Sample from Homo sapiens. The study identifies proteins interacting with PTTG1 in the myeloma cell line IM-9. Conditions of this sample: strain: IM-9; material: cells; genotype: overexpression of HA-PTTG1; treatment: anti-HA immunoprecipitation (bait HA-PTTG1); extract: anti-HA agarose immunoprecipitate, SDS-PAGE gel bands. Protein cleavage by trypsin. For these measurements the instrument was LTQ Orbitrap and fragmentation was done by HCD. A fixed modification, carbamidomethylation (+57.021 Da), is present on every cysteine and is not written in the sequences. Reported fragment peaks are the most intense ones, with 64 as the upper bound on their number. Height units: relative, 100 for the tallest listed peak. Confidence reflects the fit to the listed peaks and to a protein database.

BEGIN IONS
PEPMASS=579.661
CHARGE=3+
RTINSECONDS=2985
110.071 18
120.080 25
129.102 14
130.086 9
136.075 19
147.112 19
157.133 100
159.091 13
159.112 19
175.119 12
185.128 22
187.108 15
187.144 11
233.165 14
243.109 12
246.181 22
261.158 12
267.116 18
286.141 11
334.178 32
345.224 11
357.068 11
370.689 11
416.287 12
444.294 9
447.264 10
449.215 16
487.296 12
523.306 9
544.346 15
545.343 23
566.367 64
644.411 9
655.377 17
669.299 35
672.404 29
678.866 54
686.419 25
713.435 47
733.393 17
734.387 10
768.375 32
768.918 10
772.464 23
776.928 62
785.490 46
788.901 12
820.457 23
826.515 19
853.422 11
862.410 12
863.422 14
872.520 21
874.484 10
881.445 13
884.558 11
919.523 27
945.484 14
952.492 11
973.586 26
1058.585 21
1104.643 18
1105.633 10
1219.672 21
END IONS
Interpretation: AIPVHDGYVLQQGIVK
Chance of being right: 99%
Chemical formula: C80H129N21O22
Monoisotopic mass: 1735.9621 Da
Intensity explained: 44%
Backbone bonds with an ion: 11 of 15
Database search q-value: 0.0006
Observed mass: 1735.961 Da
Termini: one end was not made by the enzyme
Order taken from the database: A1-I2, P3-V4, G7-Y8, G13-I14
Peaks accounted for:
157.133	a2
776.928	y14++
678.866	y12++
785.490	y7
669.299	PVHDGY internal
672.404	y6
246.181	y2
185.128	b2
1219.672	y11
136.075	Y immonium
147.112	y1
110.071	H immonium
1104.643	y10
655.377	y6-NH3
449.215	PVHD internal
544.346	y5
129.102	y1-H2O
416.287	y4
884.558	y8
853.422	b8
952.492	b9
130.086	y1-NH3